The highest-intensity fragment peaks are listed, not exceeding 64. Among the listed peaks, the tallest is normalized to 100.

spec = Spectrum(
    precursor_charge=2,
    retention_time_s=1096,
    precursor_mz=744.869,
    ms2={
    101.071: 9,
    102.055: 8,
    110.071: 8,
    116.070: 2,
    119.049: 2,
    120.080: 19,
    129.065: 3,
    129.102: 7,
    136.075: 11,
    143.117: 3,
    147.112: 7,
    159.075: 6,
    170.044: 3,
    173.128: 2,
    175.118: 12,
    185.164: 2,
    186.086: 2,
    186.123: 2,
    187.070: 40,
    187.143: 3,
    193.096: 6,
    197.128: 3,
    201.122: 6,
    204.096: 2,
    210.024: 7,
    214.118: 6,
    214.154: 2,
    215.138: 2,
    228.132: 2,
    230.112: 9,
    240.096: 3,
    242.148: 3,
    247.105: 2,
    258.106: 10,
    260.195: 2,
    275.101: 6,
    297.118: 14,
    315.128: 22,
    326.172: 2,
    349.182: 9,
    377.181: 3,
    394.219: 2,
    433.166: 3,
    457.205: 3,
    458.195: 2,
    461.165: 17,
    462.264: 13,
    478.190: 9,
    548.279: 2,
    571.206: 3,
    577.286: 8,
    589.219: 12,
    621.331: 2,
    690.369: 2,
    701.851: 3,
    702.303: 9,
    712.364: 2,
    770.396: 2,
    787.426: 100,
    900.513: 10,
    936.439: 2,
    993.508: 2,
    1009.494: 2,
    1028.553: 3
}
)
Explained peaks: 175.118 (y1), 349.182 (y3), 462.264 (y4), 577.286 (y5), 690.369 (y6), 787.426 (y7), 394.219 (y7^2), 900.513 (y8), 1028.553 (y9), 275.101 (b2), 461.165 (b4), 589.219 (b5), 702.303 (b6), 770.396 (y7-17), 571.206 (b5-18), 247.105 (a2), 433.166 (a4), 159.075 (internal GE-28), 173.128 (internal IS-28), 187.070 (internal GE), 201.122 (internal IS), 214.154 (internal QI-28), 230.112 (internal EQ-28), 240.096 (internal EQ-18), 242.148 (internal QI), 258.106 (internal EQ), 297.118 (internal GEQ-18), 315.128 (internal GEQ), 478.190 (internal YGEQ), 101.071 (immonium Q), 102.055 (immonium E), 136.075 (immonium Y)
Leading candidate: (-17.03)-QYGEQIPLDISSR (confident)
Share of listed intensity explained: 76%
Cleavages seen: 9 of 12
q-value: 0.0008
Observed mass: 1487.723 Da
Residues whose order the peaks leave open: Q1-Y2, G3-E4

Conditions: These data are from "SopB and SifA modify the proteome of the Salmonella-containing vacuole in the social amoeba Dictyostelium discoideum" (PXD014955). The study's record names Dictyostelium discoideum and Salmonella enterica subsp. enterica serovar Typhimurium str. 14028S. The study asks how the Salmonella Typhimurium effectors SopB and SifA remodel the Salmonella-containing vacuole in the amoeba Dictyostelium discoideum. Fractions enriched in the vacuoles were isolated from amoebae infected with wild-type, sopB or sifA bacteria and analysed by gel-fractionated shotgun proteomics. Experimental condition: fraction: gel slice 5. Digest: trypsin. The instrument in this experiment was Q Exactive; ions were fragmented by HCD.